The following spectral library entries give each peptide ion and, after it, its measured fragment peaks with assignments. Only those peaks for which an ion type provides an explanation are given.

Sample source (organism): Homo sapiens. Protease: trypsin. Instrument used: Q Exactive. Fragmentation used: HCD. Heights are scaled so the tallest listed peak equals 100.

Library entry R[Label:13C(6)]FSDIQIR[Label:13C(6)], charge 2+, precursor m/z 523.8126
101.072   29 imm. Q
120.082   57 imm. F
163.129   22 y1-H2O+
181.140   96 y1+
235.109   21 FS internal
495.233   21 b4-NH3+
512.258   94 b4+
514.809   22 parent-H2O++
515.300   100 parent-NH3++
535.367   75 y4+
625.341   22 b5+
753.402   42 b6+
884.494   30 y7+
Certainty: firm

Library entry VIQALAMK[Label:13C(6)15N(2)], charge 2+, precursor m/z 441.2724
101.072   12 imm. Q
104.053   3 imm. M
137.117   8 y1-H2O+
155.127   14 y1+
157.134   3 AL-CO internal
172.109   3 QA-CO internal
185.130   6 AL internal
185.165   100 a2+
200.103   8 QA internal
213.160   15 b2+
242.151   5 IQ internal
256.166   8 ALA internal
286.168   17 y2+
313.187   15 IQA internal
341.218   3 b3+
357.205   21 y3+
384.225   11 QALA internal
391.738   3 y7++
470.292   11 y4+
541.327   22 y5+
652.360   31 y6-NH3+
669.385   44 y6+
782.471   12 y7+
Certainty: firm